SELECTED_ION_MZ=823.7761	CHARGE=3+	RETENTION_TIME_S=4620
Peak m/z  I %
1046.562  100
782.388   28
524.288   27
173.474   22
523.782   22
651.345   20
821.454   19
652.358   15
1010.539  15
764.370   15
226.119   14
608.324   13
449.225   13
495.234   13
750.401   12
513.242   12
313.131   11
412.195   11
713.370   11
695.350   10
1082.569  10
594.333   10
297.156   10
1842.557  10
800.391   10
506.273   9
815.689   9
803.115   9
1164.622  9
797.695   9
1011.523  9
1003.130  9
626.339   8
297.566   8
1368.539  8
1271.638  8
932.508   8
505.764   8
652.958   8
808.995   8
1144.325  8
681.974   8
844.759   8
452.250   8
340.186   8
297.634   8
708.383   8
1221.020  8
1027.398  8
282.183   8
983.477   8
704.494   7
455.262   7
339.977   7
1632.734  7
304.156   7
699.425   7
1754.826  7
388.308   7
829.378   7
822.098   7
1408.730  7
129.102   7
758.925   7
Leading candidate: [Formyl]-HFVTISSPLATQIPQAVGAAYAAK, 85%
Formula: C113H177N29O33
Calculated mass: 2468.3064 Da
Precursor mass error: +0.0 ppm
Cleavages seen: 14 of 23
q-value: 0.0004
From protein: 2-oxoisovalerate dehydrogenase subunit alpha, mitochondrial (Bckdha, P50136)
Location: 198-221
Taxon: Mus musculus
Neutral mass: 2468.306 Da
Labelled peaks: y1-18 = 129.102 | internal PQ = 226.119 | internal PLA = 282.183 | internal PQA = 297.156 | b2 = 313.131 | b3 = 412.195 | b8^2 = 449.225 | y4 = 452.250 | b4-18 = 495.234 | b9^2 = 505.764 | b4 = 513.242 | y11^2 = 523.782 | y11^2 isotope = 524.288 | y6 = 594.333 | b5-18 = 608.324 | b5 = 626.339 | y7 = 651.345 | b6-18 = 695.350 | b6 = 713.370 | y8 = 750.401 | b7-18 = 782.388 | b7 = 800.391 | y9 = 821.454 | b9 = 1010.539 | y11 = 1046.562 | b21-17^2 = 1082.569 | b11-18 = 1164.622

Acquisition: The origin of the sample is Mus musculus. Sample conditions: strain: CD-1 IGS. Proteins were digested with trypsin. The data come from Orbitrap Fusion.